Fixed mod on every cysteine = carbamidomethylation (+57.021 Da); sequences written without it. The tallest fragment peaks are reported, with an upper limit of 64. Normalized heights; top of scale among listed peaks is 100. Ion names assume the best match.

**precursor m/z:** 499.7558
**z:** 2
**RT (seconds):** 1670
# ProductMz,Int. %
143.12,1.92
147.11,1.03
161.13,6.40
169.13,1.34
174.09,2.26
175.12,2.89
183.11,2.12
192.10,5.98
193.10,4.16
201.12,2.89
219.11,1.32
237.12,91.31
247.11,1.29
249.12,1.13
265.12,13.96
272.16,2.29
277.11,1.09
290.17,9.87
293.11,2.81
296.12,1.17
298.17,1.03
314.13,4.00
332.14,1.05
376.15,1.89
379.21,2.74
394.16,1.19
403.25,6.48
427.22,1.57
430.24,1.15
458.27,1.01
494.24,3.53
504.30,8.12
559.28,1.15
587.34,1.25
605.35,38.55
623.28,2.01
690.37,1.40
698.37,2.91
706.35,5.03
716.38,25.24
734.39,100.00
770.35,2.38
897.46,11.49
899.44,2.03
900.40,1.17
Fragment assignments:
y1-H2O: 143.12
y1: 161.13
a2: 237.12
b2-H2O: 247.11
b2: 265.12
y2-H2O: 272.16
y2: 290.17
int. YE: 293.11
int. ETT-H2O: 314.13
int. ETT: 332.14
b3-H2O: 376.15
b3: 394.16
y3: 403.25
y4: 504.30
y5-H2O: 587.34
y5: 605.35
y6-H2O: 716.38
y6: 734.39
y7: 897.46
Match: TYETTLEK[Methyl], probability 75%; TYETTLE[Methyl]K, probability 15%
The fragments leave the site open.
Source protein: Albumin (ALB, P02768); Location: 376-383

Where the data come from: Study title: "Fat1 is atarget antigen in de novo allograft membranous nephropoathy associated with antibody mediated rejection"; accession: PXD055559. The analysed material came from Homo sapiens. Sample conditions: material: kidney allograft glomeruli (laser-microdissected, FFPE). Proteolysis was carried out with trypsin. Source instrument: Q Exactive.